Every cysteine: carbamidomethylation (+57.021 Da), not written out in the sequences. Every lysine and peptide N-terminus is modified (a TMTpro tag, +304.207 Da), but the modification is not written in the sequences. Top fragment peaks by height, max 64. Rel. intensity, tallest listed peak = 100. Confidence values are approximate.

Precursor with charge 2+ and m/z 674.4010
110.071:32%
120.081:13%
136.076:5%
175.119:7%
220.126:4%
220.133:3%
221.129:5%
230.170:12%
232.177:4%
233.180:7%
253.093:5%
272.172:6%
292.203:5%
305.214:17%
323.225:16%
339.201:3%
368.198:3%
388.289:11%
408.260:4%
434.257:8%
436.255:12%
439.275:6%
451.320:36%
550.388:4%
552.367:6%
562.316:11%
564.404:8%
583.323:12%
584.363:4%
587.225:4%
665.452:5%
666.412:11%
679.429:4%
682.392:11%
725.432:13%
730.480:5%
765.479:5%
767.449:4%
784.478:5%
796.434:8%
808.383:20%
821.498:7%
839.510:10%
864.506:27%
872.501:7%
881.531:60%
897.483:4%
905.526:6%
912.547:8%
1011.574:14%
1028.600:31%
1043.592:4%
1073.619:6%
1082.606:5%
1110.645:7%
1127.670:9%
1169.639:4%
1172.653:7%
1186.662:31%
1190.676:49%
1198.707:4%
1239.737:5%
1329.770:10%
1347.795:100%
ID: MFAAATK [0.85]
Formula: C49[13C]14H104N10[15N]4O15S; Theoretical neutral mass: 1346.7877 Da; Error: -0.2 ppm; Intensity explained: 29%; Bond coverage: 4 of 6; Protein: Pejvakin (Pjvk, D3ZSE6); Protein positions: 1-7; Protein's organism: Rattus norvegicus; Order not fixed by the main ion series: none
Interpreted peaks: 451.320 = y1, 552.367 = y2, 765.479 = y5, 912.547 = y6, 436.255 = b1, 583.323 = b2, 796.434 = b5, 897.483 = b6, 408.260 = a1, 1347.795 = parent, 120.081 = immonium F, 305.214 = intact tag

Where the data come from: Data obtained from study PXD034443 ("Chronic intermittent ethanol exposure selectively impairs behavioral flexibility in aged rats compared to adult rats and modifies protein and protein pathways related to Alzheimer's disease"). Origin (species): Rattus norvegicus. The sample: material: hippocampus; time: aged (70 weeks old at start); tmt mix: ethanol gavage and water gavage rats; fraction: 20. Proteolysis was carried out with trypsin. Spectrometer: Q Exactive HF.